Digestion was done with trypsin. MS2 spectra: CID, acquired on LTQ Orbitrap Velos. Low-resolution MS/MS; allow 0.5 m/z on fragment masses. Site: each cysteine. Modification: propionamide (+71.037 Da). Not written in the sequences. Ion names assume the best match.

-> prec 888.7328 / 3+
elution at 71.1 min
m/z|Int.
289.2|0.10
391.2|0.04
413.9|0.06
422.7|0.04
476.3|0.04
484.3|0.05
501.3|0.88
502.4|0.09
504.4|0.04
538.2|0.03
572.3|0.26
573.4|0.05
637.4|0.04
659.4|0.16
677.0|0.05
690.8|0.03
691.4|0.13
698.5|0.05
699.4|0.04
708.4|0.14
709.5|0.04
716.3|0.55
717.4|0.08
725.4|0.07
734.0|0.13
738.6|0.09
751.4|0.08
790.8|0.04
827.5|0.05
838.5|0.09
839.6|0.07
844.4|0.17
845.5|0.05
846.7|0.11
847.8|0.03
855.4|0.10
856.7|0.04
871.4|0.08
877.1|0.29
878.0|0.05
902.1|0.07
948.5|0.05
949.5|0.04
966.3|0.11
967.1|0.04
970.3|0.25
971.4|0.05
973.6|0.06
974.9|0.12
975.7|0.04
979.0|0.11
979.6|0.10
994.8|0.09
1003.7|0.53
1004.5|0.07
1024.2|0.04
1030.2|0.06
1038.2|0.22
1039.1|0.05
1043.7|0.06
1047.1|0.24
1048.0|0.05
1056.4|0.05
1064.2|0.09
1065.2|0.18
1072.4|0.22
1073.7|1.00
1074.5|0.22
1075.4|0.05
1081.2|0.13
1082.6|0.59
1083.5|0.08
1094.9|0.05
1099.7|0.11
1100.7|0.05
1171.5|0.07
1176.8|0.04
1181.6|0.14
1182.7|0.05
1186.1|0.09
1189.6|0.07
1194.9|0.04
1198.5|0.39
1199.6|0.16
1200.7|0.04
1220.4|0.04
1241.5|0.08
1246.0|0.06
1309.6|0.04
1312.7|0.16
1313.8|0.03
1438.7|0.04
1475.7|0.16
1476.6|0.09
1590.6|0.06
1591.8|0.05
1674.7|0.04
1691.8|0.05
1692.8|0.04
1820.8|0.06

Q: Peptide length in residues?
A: Peptide length = 23 residues.

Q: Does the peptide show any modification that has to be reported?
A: No modification to report.

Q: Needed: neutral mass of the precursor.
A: That works out to 2663.177 Da: (m/z − 1.00728) × 3.

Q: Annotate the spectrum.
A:
| m/z | ion |
|---|---|
| 289.2 | y2 |
| 391.2 | b3 |
| 422.7 | y8^2 |
| 476.3 | a4 |
| 484.3 | y4-NH3 |
| 501.3 | y4 |
| 502.4 | y4+i |
| 504.4 | b4 |
| 572.3 | y5 |
| 573.4 | y5+i |
| 659.4 | y6 |
| 677.0 | y12^2 |
| 691.4 | b6-NH3 |
| 708.4 | b6 |
| 709.5 | b6+i |
| 716.3 | y7 |
| 717.4 | y7+i |
| 734.0 | y13^2 |
| 738.6 | b12^2 |
| 838.5 | b7-NH3 |
| 844.4 | y8 |
| 845.5 | y8+i |
| 846.7 | b14^2 |
| 855.4 | b7 |
| 974.9 | b16^2 |
| 979.0 | y17^2 |
| 1003.7 | b17^2 |
| 1038.2 | b18-H2O^2 |
| 1047.1 | b18^2 |
| 1073.7 | b19-H2O^2 |
| 1074.5 | y10 |
| 1075.4 | y10+i |
| 1081.2 | y19^2 |
| 1082.6 | b19^2 |
| 1099.7 | b9 |
| 1100.7 | b9+i |
| 1171.5 | y11-H2O |
| 1181.6 | b10-NH3 |
| 1182.7 | b10-NH3+i |
| 1189.6 | y11 |
| 1198.5 | b10 |
| 1199.6 | b10+i |
| 1312.7 | b11 |
| 1313.8 | b11+i |
| 1475.7 | b12 |
| 1476.6 | b12+i |
| 1590.6 | b13 |
| 1591.8 | b13+i |
| 1691.8 | b14 |
| 1692.8 | b14+i |
| 1820.8 | b15 |

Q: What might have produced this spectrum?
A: LYNLGFFDEVNYDTEQGSAPDNR
P(correct): 0.99